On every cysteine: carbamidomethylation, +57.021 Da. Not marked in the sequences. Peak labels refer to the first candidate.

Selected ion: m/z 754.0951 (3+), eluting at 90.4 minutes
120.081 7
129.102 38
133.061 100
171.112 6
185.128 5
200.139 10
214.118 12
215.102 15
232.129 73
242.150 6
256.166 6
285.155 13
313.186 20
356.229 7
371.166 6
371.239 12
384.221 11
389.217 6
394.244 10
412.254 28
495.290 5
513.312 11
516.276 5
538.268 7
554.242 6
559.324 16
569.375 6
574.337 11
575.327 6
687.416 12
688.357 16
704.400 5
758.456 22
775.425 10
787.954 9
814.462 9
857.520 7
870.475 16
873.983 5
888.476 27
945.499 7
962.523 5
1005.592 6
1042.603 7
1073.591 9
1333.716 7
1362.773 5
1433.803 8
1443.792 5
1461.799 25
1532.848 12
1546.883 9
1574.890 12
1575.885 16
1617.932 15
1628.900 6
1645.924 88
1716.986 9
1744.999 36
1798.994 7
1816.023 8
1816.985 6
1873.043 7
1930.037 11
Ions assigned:
ion	m/z
y1 +N	133.061
y2 +V	232.129
y6	516.276
b3 +(ac)-AAK	313.186
b4 +V	412.254
b5 +F	559.324
b6 +E	688.357
b8 +SI	888.476
b9 +G	945.499
b10 +K	1073.591
b14	1461.799
b15 +L	1574.890
b15^2	787.954
b16 +A	1645.924
b17 +V	1744.999
b18 +A	1816.023
b19 +G	1873.043
y2-H2O	214.118
y2-NH3	215.102
b4-H2O	394.244
b8-H2O	870.475
b14-H2O	1443.792
b16-NH3	1628.900
b16-H2O^2	814.462
b18-NH3	1798.994
a14	1433.803
a15	1546.883
a16	1617.932
internal IG	171.112
internal LA	185.128
internal AK	200.139
internal GLA	242.150
internal ALA	256.166
internal VAGG	285.155
internal FGLA	389.217
immonium F	120.081
b15 M+1	1575.885
Peptide: (ac)-AAKVFESIGKFGLALAVAGGVVN (99%)
Mods: acetylation on the N-terminus | Backbone bonds with an ion: 15 of 22 | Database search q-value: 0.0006 | Neutral mass: 2259.263 Da | Order taken from the database: A1-K3, S7-I8, F11-A14, G20-V21

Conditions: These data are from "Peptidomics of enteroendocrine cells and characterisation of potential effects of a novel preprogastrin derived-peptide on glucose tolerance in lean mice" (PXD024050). The sample analysed here came from Mus musculus. Digestion protocol: none (no protease). Instrument = Q Exactive.